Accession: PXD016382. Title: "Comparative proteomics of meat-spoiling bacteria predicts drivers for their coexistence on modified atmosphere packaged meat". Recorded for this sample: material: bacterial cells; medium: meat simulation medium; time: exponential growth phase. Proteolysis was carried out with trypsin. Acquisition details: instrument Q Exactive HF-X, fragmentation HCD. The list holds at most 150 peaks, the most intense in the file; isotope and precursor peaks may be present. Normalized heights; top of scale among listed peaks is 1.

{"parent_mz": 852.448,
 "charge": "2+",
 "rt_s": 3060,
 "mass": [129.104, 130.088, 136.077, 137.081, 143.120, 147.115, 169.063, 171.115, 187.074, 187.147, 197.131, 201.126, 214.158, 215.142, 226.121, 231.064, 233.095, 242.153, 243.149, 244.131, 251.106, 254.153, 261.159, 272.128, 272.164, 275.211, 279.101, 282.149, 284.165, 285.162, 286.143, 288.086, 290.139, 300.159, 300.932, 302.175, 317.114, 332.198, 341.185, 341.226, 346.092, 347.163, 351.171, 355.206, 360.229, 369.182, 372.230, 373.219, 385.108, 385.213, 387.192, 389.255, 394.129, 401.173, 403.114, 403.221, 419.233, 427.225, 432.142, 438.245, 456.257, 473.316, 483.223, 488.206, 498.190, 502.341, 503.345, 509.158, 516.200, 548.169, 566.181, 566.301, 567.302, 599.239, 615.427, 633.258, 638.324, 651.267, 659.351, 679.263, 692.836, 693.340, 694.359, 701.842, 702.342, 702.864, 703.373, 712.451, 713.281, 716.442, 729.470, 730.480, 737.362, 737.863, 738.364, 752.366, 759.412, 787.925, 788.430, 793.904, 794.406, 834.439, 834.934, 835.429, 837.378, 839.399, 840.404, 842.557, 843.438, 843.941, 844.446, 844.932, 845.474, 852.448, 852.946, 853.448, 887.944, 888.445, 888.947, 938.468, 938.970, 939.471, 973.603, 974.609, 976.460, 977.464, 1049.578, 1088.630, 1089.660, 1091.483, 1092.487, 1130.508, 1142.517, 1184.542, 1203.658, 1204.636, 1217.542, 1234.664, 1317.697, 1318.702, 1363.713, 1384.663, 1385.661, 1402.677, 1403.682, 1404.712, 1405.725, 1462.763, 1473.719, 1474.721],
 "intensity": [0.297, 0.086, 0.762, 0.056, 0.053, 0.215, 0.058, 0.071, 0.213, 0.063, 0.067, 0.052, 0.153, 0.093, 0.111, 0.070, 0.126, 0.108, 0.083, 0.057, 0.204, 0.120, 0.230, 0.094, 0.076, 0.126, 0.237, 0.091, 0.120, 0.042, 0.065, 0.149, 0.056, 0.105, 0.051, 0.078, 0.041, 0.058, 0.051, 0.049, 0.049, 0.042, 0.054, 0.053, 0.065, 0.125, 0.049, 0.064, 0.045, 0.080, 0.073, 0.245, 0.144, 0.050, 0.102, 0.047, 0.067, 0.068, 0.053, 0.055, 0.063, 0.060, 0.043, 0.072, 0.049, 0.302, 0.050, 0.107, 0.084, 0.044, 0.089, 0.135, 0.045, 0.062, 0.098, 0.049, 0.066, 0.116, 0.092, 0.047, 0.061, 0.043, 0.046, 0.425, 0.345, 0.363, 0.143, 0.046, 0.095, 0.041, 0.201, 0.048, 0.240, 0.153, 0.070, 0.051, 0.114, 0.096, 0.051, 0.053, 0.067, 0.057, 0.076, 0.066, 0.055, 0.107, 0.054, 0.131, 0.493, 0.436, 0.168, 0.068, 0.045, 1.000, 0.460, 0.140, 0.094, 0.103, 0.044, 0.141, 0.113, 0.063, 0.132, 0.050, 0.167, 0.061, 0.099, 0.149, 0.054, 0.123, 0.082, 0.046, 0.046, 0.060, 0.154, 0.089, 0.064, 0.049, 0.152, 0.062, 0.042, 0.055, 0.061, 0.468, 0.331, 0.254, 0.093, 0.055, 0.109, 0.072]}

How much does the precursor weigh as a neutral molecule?
Applying (m/z − 1.00728) × 2 yields 1702.881 Da.

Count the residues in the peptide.
It has 15 residues.

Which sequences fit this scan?
EGLSNDDMLNILNKK
P(correct): 0.99

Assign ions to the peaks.
129.104	y_1-18
130.088	y_1-17
147.115	y_1
169.063	b_2-18
187.074	b_2
272.164	a_3
275.211	y_2
282.149	b_3-18
300.159	b_3
317.114	internal SND
369.182	b_4-18
372.230	y_3-17
387.192	b_4
389.255	y_3
432.142	internal SNDD
483.223	b_5-18
502.341	y_4
503.345	y_4 isotope
599.239	b_6-17
615.427	y_5
659.351	y_11^2
694.359	y_12-17^2
702.864	y_12^2
712.451	y_6-17
713.281	b_7-18
729.470	y_6
730.480	y_6 isotope
759.412	y_13^2
787.925	y_14^2
788.430	y_14^2 isotope
842.557	y_7
843.438	precursor-18^2
843.941	precursor-18^2 isotope
844.446	precursor-18^2 2nd isotope
852.448	precursor^2
852.946	precursor^2 isotope
853.448	precursor^2 2nd isotope
973.603	y_8
974.609	y_8 isotope
1088.630	y_9
1184.542	b_11-18
1203.658	y_10
1317.697	y_11
1318.702	y_11 isotope
Probable second peptide in the scan: YDDDGLTSTLAPTIDHSADFSANK, 3+, precursor 852.06. Ions: y_2 261.159, b_2 279.101, y_3 332.198, b_3 394.129, y_4 419.233, b_4 509.158, b_5 566.181, y_5 566.301, b_6 679.263, y_7 752.366, y_8 839.399, y_9 976.460, y_10 1091.483, y_13 1402.677, y_14 1473.719